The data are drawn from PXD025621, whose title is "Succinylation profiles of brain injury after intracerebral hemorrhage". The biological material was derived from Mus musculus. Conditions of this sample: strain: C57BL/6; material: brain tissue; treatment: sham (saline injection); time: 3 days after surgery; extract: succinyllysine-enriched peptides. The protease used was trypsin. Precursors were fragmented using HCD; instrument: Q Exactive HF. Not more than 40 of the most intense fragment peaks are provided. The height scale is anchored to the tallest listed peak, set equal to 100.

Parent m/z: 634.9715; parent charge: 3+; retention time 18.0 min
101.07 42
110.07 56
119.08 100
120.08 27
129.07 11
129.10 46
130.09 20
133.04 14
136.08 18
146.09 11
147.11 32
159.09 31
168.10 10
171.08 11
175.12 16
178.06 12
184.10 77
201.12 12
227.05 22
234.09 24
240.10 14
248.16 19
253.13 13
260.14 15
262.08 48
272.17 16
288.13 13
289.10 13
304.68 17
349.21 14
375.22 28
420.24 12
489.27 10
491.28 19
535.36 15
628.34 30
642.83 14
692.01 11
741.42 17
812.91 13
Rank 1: TC(+57.02)QQTWEK(+100.02)LHAATTK
Reliability: 99%
Monoisotopic mass: 1901.8942 Da
Precursor error: -0.8 ppm
Explained intensity: 48%
Bonds covered: 9 of 14
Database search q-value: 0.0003
Source protein: V-type proton ATPase subunit C 1 (Atp6v1c1, Q9Z1G3)
Position in protein: 14-28
Organism: Mus musculus
Observed mass: 1901.893 Da
Residues the ladder does not order: T1-C2, Q3-T5, W6-K8
Annotated peaks: 147.11 is y1, 248.16 is y2, 349.21 is y3, 420.24 is y4, 491.28 is y5, 628.34 is y6, 741.42 is y7, 642.83 is y10++, 262.08 is b2, 129.10 is y1-H2O, 130.09 is y1-NH3, 812.91 is y13-NH3++, 234.09 is a2, 101.07 is immonium Q, 110.07 is immonium H, 133.04 is immonium C(cam), 159.09 is immonium W